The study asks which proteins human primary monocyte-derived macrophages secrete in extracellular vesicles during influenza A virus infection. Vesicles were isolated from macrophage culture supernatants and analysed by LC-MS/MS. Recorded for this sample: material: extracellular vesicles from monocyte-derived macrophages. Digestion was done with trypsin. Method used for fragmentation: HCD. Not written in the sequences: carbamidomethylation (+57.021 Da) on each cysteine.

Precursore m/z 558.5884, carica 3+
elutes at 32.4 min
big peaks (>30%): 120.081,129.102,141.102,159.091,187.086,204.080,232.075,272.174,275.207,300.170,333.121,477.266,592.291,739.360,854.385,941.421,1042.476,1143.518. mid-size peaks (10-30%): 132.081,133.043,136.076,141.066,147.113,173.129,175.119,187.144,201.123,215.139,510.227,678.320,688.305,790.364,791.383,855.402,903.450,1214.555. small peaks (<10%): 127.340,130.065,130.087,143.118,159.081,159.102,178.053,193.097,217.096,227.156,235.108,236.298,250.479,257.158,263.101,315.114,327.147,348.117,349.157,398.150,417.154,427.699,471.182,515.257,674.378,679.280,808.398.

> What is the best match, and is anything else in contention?
1. LWCATTSN(+0.98)FDSDKK, 0.99

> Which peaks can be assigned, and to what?
147.113,y1
275.207,y2
477.266,y4
592.291,y5
739.360,y6
854.385,y7
427.699,y7^2
941.421,y8
1042.476,y9
1143.518,y10
1214.555,y11
300.170,b2
129.102,y1-H2O
130.087,y1-NH3
679.280,y12-NH3^2
272.174,a2
204.080,int(CA-CO)
232.075,int(CA)
235.108,int(N(+0.98)F-CO)
263.101,int(N(+0.98)F)
315.114,int(CAT-H2O)
333.121,int(CAT)
120.081,Imm-F
133.043,Imm-C(cam)
159.091,Imm-W

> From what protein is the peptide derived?
Matrix metalloproteinase-9 (MMP9, P14780), residues 371 to 384.

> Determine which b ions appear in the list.
b2.